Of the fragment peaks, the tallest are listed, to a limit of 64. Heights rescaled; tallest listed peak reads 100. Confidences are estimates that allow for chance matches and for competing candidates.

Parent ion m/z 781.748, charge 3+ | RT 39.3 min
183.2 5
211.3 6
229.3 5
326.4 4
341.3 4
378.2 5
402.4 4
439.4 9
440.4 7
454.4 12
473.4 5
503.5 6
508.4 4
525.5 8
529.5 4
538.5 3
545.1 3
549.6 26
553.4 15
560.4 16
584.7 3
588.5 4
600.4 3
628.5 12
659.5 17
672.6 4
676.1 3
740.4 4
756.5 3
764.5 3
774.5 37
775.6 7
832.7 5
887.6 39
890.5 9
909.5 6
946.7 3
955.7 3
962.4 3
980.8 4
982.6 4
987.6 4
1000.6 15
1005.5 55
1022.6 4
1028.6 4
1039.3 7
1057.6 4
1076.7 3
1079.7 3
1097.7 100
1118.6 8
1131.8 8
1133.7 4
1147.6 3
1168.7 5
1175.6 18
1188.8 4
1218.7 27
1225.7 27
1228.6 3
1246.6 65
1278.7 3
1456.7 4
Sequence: AREATVFDDIGAPLLDVSAAGVR (confidence 0.99)
Chemical formula: C102H167N29O34 | Calculated monoisotopic mass: 2342.2230 Da | Share of listed intensity explained: 75% | Cleavages seen: 14 of 22 | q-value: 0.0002 | Neutral mass: 2342.222 Da | Order not fixed by the main ion series: A1-T5, F7-D8, A20-R23
Assignments: b2-NH3 at 211.3, y4 at 402.4, y5 at 473.4, b9^2+ at 503.5, b5 at 529.5, y11^2+ at 549.6, y6 at 560.4, b11^2+ at 588.5, a6 at 600.4, b6 at 628.5, y7 at 659.5, b13^2+ at 672.6, y8-H2O at 756.5, y8 at 774.5, y9 at 887.6, b8 at 890.5, y10-H2O at 982.6, b9-H2O at 987.6, y10 at 1000.6, b9 at 1005.5, y11-H2O at 1079.7, y11 at 1097.7, b10 at 1118.6, y12 at 1168.7, b11 at 1175.6, a12 at 1218.7, y13 at 1225.7, b12 at 1246.6, b14 at 1456.7

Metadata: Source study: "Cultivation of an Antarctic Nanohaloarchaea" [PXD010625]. Sample details: run type: fraction series; organism: Candidatus Nanohaloarchaeum antarcticus with Halorubrum lacusprofundi (enrichment co-culture); material: cells (whole cell protein extract); extract: SDS-PAGE gel slice, in-gel trypsin digest; fraction: gel slice below 52 kDa. enzyme=trypsin. Note that the instrument was Orbitrap Fusion Lumos. The fragment scans are low resolution (about ±0.5 m/z).